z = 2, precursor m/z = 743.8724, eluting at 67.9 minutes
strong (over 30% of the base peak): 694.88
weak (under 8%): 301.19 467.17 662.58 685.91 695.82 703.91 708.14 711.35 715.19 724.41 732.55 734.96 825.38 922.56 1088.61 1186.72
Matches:
- (+229.16)-APS(+79.97)MEGTAGK(+229.16), probability 0.90
PTMs: a TMT 6/10/11-plex tag on the N-terminus, phosphorylation on S3 and a TMT 6/10/11-plex tag on K10 | Chemical formula: C54[13C]8H106N13[15N]2O22PS | Calculated monoisotopic mass: 1485.7304 Da | Share of listed intensity explained: 84% | Bonds covered: 3 of 9 | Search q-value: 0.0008 | From protein: Disks large-associated protein 4 (Dlgap4, B1AZP2) | Protein positions: 154-163 | Measured neutral mass: 1485.730 Da | Residues whose order the peaks leave open: P2-S3, M4-E5, G6-K10
Interpreted peaks:
| m/z | ion |
|---|---|
| 301.19 | b1 |
| 467.17 | b3-98 |
| 694.88 | precursor-98^2+ |
| 734.96 | precursor-18^2+ |
| 825.38 | b5 |
| 922.56 | y7 |
| 1088.61 | y9-98 |
| 1186.72 | y9 |

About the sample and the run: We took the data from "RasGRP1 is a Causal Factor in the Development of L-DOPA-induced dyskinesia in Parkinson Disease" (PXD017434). Biological source: Mus musculus. Sample details: material: striatum; treatment: L-DOPA; extract: phosphopeptide enrichment (Fe-NTA). Digest: trypsin. Fragment spectra were generated by CID and measured on Orbitrap Fusion. Low-resolution MS/MS; allow 0.5 m/z on fragment masses.